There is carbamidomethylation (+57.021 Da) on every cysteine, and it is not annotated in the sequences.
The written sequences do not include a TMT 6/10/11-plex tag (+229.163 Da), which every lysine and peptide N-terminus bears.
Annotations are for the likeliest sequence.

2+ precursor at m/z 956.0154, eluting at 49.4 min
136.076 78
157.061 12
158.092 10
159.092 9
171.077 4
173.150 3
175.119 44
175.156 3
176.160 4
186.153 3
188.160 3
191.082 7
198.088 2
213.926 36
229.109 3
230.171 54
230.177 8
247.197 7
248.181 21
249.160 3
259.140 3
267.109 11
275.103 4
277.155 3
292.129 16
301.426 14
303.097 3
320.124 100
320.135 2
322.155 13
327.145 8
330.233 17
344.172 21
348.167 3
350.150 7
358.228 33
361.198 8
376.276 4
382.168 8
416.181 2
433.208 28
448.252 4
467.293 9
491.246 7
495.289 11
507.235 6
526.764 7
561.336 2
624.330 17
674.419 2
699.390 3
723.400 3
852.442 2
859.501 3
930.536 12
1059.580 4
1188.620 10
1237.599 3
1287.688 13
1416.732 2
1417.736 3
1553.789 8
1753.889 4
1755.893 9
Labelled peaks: 175.12 is y1 +R | 448.25 is y4 +TAT | 561.34 is y5 +L | 674.42 is y6 +I | 859.50 is y8 +AN | 930.54 is y9 +A | 1059.58 is y10 +E | 1188.62 is y11 +E | 1287.69 is y12 +V | 1416.73 is y13 +E | 1553.79 is y14 +H | 358.23 is b1 +Q | 495.29 is b2 +H | 624.33 is b3 +E | 723.40 is b4 +V | 852.44 is b5 +E | 526.76 is b7++ +EA | 1237.60 is b9 +AN | 158.09 is y1-NH3 | 259.14 is y2-NH3 | 330.23 is a1 | 467.29 is a2 | 230.17 is whole tag | 1417.74 is y13 M+1
Peptide: QHEVEEAANILTATR
Confidence: near certain, 99%
Could also be: none
Modified residues: only the fixed ones | Calculated monoisotopic mass: 1910.0060 Da | Error: +5.3 ppm | Intensity explained: 36% | Cleavages seen: 11 of 14 | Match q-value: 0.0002 | Order not shown by the fragments: A8-N9, T12-T14

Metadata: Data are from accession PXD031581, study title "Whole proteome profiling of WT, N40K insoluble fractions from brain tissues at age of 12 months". Biological source: Mus musculus. The sample: run type: fraction series; material: hippocampus; time: 12 months of age; extract: RIPA-insoluble fraction (8 M urea, 2% SDS); tmt mix: wild type and N40K transgenic; fraction: 36. Enzyme used for proteolysis: trypsin. Measured on Q Exactive HF (HCD).